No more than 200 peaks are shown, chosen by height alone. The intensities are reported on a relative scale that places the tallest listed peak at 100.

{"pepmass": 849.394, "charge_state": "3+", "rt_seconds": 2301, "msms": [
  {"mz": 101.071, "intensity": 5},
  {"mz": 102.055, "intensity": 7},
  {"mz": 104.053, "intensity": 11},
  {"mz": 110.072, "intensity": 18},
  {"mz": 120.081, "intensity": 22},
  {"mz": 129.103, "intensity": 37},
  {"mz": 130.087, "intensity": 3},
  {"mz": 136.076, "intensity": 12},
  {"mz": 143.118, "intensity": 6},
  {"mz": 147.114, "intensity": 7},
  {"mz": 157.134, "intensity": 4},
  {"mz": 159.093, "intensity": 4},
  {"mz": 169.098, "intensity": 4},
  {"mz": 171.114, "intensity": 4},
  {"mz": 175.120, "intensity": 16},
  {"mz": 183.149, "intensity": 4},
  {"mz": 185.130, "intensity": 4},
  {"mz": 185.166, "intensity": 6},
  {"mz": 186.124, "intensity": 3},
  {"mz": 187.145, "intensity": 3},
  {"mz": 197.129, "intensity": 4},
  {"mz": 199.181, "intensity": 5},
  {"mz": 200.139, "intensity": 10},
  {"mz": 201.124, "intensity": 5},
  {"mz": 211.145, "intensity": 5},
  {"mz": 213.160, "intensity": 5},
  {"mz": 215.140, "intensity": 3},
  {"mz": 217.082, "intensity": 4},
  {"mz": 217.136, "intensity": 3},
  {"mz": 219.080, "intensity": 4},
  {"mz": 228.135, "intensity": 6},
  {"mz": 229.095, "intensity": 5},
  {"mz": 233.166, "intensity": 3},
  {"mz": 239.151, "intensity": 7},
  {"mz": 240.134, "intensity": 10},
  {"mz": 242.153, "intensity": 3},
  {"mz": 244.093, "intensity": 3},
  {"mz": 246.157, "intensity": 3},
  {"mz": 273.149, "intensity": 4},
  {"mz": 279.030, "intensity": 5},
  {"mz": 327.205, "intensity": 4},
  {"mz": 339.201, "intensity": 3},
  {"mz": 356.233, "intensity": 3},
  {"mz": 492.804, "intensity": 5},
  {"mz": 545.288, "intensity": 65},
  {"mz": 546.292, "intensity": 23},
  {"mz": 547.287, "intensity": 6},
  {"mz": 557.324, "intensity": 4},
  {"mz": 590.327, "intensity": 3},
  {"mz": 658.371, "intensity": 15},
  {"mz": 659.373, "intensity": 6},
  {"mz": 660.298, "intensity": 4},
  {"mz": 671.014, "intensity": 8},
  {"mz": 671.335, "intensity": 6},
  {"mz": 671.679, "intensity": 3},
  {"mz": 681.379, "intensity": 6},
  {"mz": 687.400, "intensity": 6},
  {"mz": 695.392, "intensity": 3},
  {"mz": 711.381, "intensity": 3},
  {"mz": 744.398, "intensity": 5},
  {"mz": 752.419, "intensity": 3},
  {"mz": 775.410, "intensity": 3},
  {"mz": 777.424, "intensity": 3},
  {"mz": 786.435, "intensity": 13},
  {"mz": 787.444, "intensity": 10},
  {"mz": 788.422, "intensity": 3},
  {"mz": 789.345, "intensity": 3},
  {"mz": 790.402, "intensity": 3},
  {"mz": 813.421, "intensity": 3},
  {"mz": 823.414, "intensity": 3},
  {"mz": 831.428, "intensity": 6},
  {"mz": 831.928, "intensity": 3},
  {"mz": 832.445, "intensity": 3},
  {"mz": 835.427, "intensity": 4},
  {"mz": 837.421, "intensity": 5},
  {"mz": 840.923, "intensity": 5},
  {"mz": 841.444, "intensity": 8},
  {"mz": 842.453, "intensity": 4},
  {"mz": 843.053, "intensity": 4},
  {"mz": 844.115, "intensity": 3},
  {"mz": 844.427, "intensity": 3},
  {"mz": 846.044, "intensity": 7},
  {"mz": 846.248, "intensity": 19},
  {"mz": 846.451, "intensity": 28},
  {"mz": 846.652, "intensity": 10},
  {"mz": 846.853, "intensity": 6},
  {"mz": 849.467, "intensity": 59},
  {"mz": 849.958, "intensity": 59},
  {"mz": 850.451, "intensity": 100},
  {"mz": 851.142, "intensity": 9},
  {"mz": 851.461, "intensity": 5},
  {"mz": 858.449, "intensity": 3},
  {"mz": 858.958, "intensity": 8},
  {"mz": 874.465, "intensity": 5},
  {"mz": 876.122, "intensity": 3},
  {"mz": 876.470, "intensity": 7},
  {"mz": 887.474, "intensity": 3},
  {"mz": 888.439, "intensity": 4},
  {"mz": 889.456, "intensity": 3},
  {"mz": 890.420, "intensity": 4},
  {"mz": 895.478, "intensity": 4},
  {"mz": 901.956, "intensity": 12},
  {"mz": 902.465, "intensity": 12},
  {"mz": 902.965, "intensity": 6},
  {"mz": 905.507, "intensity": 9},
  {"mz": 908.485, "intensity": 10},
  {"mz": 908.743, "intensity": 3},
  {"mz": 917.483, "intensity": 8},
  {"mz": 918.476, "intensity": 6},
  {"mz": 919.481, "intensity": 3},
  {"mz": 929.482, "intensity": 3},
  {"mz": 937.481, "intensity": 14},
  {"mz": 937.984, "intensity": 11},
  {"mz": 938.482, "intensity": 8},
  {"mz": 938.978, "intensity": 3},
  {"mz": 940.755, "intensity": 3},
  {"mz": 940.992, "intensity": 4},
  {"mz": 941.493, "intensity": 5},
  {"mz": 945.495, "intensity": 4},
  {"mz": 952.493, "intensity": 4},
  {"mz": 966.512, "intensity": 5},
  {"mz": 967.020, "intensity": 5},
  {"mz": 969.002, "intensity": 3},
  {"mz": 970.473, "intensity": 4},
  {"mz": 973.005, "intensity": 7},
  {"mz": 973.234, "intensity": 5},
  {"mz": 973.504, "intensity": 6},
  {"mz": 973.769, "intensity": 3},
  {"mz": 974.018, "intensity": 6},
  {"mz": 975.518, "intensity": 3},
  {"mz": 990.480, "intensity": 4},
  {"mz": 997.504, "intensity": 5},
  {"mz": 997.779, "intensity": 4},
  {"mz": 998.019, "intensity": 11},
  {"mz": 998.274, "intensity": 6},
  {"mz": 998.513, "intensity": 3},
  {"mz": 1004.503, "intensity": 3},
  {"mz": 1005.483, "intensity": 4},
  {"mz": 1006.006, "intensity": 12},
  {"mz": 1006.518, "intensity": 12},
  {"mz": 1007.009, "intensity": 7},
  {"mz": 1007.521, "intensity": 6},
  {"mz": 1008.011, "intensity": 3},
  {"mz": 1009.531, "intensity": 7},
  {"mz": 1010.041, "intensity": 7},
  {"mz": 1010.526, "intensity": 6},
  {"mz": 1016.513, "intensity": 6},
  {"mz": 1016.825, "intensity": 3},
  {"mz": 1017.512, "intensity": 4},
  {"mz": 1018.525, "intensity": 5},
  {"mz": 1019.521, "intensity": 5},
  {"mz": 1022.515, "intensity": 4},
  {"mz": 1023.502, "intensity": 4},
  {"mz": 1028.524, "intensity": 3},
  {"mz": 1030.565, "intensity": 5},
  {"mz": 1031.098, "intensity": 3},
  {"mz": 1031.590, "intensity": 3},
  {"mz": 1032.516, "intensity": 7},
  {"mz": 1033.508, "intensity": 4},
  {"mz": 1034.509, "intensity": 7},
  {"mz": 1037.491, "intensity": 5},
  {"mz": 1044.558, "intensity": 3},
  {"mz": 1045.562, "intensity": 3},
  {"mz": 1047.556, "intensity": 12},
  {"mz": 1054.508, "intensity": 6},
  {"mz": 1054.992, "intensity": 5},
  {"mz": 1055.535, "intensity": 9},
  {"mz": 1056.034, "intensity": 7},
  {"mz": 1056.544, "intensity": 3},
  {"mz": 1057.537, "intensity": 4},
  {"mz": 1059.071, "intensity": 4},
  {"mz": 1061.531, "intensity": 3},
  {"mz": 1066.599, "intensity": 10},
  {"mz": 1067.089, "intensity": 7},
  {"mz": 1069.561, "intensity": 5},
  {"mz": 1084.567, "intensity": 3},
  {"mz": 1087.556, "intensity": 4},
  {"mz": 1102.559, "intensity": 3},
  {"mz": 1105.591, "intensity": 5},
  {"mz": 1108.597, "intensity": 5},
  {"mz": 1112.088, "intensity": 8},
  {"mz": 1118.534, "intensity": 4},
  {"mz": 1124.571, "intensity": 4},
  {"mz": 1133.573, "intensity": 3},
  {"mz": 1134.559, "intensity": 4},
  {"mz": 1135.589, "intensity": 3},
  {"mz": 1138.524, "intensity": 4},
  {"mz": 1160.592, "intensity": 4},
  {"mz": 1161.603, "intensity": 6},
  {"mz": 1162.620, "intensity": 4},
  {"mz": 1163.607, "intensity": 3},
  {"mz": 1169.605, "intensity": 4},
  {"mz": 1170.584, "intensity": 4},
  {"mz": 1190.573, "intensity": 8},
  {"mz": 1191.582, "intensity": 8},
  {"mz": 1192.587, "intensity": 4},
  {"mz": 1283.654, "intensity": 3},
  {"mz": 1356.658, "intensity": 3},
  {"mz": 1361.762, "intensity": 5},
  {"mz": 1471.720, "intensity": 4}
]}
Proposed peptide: GKDMLDETFTSMGTDMQIPMAAR
Probability: 90%
PTMs: none; Molecular formula: C105H172N28O37S4; Theoretical neutral mass: 2545.1321 Da; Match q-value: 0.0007; Protein: Uncharacterized protein (DVU_1219, Q72CR4); Residues: 701-723; Taxon: Nitratidesulfovibrio vulgaris; Observed mass: 2545.160 Da; Order taken from the database: G1-K2, D3-D6, T8-T10, S11-M12, P19-A21
Fragment ions:
* 101.07 = imm(Q)
* 102.06 = imm(E)
* 104.05 = imm(M)
* 120.08 = imm(F)
* 169.10 = b2-17
* 175.12 = y1
* 186.12 = b2
* 246.16 = y2
* 273.15 = y5^2
* 545.29 = y5
* 546.29 = y5+i
* 658.37 = y6
* 659.37 = y6+i
* 660.30 = b6
* 786.44 = y7
* 787.44 = y7+i
* 789.35 = b7
* 917.48 = y8
* 1032.52 = y9
* 1133.57 = y10
* 1138.52 = b10
* 1190.57 = y11
* 1191.58 = y11+i
* 1192.59 = y11+2i

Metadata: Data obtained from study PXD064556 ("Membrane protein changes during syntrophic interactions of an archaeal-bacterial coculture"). Species in the dataset: Nitratidesulfovibrio vulgaris str. Hildenborough and Methanococcus maripaludis S2. The sample: material: whole cells; medium: CCMA medium, anaerobic, 37 °C; time: stationary phase. Cleaved with trypsin. For these measurements the instrument was Orbitrap Exploris 480 and fragmentation was done by HCD.